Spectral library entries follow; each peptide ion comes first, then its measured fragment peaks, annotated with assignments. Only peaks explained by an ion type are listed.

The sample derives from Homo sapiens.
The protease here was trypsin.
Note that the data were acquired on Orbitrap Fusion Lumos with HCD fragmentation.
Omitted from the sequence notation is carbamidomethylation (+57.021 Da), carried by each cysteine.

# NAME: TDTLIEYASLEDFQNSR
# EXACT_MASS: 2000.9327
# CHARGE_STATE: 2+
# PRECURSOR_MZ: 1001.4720
#M/Z  Int. %  Ion
120.08  31  Imm-F
136.08  31  Imm-Y
175.12  49  y1
187.14  19  internal-TL-CO
201.12  20  internal-SL
215.14  32  internal-TL
217.08  33  b2
243.13  19  internal-IE
300.12  68  b3-H2O
318.13  70  b3
413.20  48  b4-H2O
431.21  38  b4
651.32  72  y5
766.35  28  y6
895.40  43  y7
1008.48  34  y8
1095.51  100  y9
1166.54  76  y10
1329.61  80  y11
1458.65  85  y12
1571.75  35  y13
$$$$
Reliability: secure

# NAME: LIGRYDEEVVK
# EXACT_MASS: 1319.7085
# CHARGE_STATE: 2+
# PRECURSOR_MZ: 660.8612
#M/Z  Int. %  Ion
129.10  36  y1-H2O
130.09  36  y1-NH3
136.08  5  Imm-Y
147.11  57  y1
199.18  15  a2
227.18  4  b2
228.17  4  y2-H2O
246.18  26  y2
345.25  3  y3
440.30  3  b4
488.74  5  b8 2+
603.34  3  y5
718.39  17  b6
819.44  3  a7
847.43  18  b7
948.48  18  a8
976.47  100  b8
1047.55  27  a9
1075.54  49  b9
1094.55  4  y9
1146.62  20  a10
1174.61  15  b10
$$$$
Reliability: secure